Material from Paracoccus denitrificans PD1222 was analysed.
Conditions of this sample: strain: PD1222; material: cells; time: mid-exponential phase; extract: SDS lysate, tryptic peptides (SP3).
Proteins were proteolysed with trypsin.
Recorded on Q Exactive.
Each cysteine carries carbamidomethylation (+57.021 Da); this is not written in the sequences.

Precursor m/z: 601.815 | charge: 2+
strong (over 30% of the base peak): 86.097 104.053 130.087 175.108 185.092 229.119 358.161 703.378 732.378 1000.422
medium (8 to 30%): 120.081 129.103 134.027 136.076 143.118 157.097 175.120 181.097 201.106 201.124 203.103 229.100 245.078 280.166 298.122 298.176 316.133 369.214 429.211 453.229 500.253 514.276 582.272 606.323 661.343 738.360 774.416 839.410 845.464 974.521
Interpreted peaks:
mz,ion
606.323,y5
703.378,y6
774.416,y7
974.521,y9
229.100,b2
316.133,b3
429.211,b4
500.253,b5
129.103,y1-18
130.087,y1-17
298.122,b3-18
201.106,a2
157.097,internal PS-28
185.092,internal PS
201.124,internal SL
280.166,internal PSL-18
298.176,internal PSL
369.214,internal PSLA
86.097,immonium L/I
104.053,immonium M
136.076,immonium Y
Suggested sequence: MPSLAPPAYQK
Reliability: 99%
Modified residues: none
Calculated monoisotopic mass: 1201.6165 Da
Intensity explained: 55%
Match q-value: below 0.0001
Protein match: Uracil-DNA glycosylase-like domain-containing protein (Pden_2582, A1B575)
Location: 140-150
Protein's organism: Paracoccus denitrificans
Observed mass: 1201.615 Da
Residues the ladder does not order: M1-P2, P7-K11